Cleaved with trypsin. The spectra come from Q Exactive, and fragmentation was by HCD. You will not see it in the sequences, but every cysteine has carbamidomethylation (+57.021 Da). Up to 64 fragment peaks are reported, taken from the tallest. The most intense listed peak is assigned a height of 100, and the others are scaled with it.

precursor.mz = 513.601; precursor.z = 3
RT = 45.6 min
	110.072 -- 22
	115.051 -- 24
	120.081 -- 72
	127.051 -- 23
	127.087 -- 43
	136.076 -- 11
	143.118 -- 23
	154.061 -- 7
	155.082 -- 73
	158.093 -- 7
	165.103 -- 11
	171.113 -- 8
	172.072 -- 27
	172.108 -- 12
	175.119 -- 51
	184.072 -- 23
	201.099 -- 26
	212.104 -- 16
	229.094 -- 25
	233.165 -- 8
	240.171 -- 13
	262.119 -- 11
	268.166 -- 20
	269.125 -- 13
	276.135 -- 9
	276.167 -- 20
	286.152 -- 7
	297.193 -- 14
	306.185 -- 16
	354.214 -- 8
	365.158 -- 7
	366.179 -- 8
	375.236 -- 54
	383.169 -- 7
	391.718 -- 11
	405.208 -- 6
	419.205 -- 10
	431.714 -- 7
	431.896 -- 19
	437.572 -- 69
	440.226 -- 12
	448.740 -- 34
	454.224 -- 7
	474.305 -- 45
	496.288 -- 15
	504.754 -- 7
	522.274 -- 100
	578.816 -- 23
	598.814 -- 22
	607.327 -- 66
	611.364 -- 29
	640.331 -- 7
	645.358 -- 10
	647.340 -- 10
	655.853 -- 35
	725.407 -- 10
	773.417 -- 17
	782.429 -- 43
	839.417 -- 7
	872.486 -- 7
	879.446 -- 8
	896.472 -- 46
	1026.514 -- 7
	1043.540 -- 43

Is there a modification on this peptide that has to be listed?
The answer is no.

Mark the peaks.
m/z 175.119: y1+
m/z 276.167: y2+
m/z 375.236: y3+
m/z 474.305: y4+
m/z 611.364: y5+
m/z 306.185: y5++
m/z 725.407: y6+
m/z 782.429: y7+
m/z 391.718: y7++
m/z 896.472: y8+
m/z 448.740: y8++
m/z 1043.540: y9+
m/z 522.274: y9++
m/z 578.816: y10++
m/z 607.327: y11++
m/z 655.853: y12++
m/z 115.051: b2+
m/z 172.072: b3+
m/z 229.094: b4+
m/z 383.169: b6+
m/z 158.093: y1-NH3+
m/z 879.446: y8-NH3+
m/z 440.226: y8-NH3++
m/z 1026.514: y9-NH3+
m/z 598.814: y11-NH3++
m/z 647.340: y12-NH3++
m/z 154.061: b3-H2O+
m/z 365.158: b6-H2O+
m/z 201.099: a4+
m/z 127.087: internal GP-CO
m/z 143.118: internal GI-CO
m/z 155.082: internal GP
m/z 171.113: internal GI
m/z 212.104: internal GGP
m/z 262.119: internal FN
m/z 268.166: internal PGI
m/z 269.125: internal GGGP
m/z 110.072: imm H
m/z 120.081: imm F

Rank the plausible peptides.
1. GGGGPGIFNGNHVVTR (near certain, 99%)

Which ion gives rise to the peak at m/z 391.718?
m/z 391.718: y7++, the last 7 residues (GNHVVTR), charge 2+.

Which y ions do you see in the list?
y1, y2, y3, y4, y5, y6, y7, y8, y9, y10, y11 and y12.

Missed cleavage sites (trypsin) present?
None were missed.

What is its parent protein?
Methyl-coenzyme M reductase subunit beta (HNP88_001639, A0A7J9NPS6), residues 368 to 383 (not unique: other genes encoding it, 6).